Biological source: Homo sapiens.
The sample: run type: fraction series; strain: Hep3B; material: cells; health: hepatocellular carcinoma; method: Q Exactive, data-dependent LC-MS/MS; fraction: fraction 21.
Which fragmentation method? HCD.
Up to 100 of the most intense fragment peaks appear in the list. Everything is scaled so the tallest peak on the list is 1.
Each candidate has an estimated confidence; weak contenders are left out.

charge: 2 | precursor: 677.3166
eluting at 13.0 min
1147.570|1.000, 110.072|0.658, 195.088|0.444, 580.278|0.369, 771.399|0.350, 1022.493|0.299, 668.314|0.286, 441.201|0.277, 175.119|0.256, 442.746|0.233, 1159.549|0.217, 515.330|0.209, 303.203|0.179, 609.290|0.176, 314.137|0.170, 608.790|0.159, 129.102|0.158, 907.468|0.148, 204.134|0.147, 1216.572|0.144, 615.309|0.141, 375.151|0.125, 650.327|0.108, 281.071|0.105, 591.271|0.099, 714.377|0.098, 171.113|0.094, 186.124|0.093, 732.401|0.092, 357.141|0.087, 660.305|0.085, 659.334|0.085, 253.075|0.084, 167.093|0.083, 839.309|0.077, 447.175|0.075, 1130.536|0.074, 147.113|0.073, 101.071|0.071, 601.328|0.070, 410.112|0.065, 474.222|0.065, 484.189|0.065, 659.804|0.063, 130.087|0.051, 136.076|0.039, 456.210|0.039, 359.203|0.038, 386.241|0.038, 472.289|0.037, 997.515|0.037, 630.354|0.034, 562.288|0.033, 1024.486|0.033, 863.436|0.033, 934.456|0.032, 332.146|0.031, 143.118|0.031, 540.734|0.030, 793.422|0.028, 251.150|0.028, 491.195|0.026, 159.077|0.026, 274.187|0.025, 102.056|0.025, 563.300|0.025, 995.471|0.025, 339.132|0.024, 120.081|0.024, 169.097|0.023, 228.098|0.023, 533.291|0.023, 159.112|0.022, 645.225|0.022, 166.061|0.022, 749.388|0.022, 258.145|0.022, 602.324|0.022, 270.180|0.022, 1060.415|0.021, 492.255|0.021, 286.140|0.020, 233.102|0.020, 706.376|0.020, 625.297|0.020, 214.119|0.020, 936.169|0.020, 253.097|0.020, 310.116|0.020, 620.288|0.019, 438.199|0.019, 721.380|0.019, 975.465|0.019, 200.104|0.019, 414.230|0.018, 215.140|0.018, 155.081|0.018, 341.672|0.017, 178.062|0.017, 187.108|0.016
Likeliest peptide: HGHDNYDQLVR, probability 0.99
Modified residues: none
Theoretical neutral mass: 1352.6222 Da
Error: -2.6 ppm
Bond coverage: 10 of 10
Observed mass: 1352.619 Da
Residues the ladder does not order: none
Fragment ions:
101.071  immonium Q
110.072  immonium H
136.076  immonium Y
167.093  a(2)
175.119  y(1)
195.088  b(2)
274.187  y(2)
310.116  internal GHD
314.137  b(3)-H2O
332.146  b(3)
447.175  b(4)
484.189  b(8)++
515.330  y(4)
540.734  b(9)++
580.278  y(9)++
608.790  y(10)++
609.290  y(10)++ iso1
630.354  y(5)
668.314  precursor-H2O++
793.422  y(6)
839.309  b(7)
907.468  y(7)
1022.493  y(8)
1159.549  y(9)
1216.572  y(10)